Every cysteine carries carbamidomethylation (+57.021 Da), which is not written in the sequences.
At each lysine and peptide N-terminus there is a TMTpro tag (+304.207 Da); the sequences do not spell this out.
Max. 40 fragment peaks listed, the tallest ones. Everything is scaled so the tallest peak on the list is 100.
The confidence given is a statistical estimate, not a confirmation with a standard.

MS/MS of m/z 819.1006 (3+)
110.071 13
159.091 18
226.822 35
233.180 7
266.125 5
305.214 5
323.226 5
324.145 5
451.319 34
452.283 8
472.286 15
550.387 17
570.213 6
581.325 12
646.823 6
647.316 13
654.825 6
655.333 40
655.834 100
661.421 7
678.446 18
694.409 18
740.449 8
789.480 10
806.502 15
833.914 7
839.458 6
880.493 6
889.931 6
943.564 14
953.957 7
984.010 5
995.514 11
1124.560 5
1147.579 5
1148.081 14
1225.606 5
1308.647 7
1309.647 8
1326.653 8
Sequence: FELWDETTWHQQVK, confident
Modified residues: only the fixed ones
Molecular formula: C102[13C]14H169N23[15N]4O31
Cleavages seen: 13 of 13
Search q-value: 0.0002
Order taken from the database: none
Annotated peaks:
- Imm-H, 110.071
- Imm-W, 159.091
- internal-HQ, 266.125
- tag ion, 305.214
- internal-WH, 324.145
- y1, 451.319
- b1, 452.283
- y5²⁺, 472.286
- y2, 550.387
- b2, 581.325
- y3-NH3, 661.421
- y3, 678.446
- b3, 694.409
- y4-NH3, 789.480
- y4, 806.502
- b4, 880.493
- y5, 943.564
- b5, 995.514
- b6, 1124.560
- b7, 1225.606
- b8-H2O, 1308.647
- b8-H2O isotope, 1309.647
- b8, 1326.653

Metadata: Proteins were proteolysed with trypsin. Instrument used: Orbitrap Fusion Lumos.